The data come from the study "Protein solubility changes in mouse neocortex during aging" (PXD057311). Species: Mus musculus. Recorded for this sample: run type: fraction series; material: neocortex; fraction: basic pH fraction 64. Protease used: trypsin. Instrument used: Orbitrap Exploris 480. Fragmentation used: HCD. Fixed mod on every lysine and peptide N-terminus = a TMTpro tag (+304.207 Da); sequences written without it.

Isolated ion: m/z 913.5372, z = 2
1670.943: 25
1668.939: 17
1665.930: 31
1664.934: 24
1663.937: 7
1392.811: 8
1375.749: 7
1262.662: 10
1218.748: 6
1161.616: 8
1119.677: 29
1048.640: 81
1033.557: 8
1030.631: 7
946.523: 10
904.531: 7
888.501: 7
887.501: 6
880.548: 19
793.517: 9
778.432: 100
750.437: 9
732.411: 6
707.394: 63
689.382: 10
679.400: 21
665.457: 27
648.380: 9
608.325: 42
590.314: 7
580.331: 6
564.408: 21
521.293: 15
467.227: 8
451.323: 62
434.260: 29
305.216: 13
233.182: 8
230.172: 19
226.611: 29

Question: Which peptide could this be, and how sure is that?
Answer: ESSVAPASQTIK, 99%

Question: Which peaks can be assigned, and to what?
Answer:
305.216  intact tag
434.260  b1
451.323  y1
521.293  b2
564.408  y2
580.331  a3
590.314  b3-H2O
608.325  b3
665.457  y3
679.400  a4
689.382  b4-H2O
707.394  b4
750.437  a5
778.432  b5
793.517  y4
880.548  y5
904.531  prec-H2O^2
946.523  b7
1030.631  y7-H2O
1033.557  b8
1048.640  y7
1119.677  y8
1161.616  b9
1218.748  y9
1262.662  b10
1375.749  b11
1392.811  y11

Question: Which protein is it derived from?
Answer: Suppressor of IKBKE 1 (Sike1, Q9CPR7), residues 196 to 207.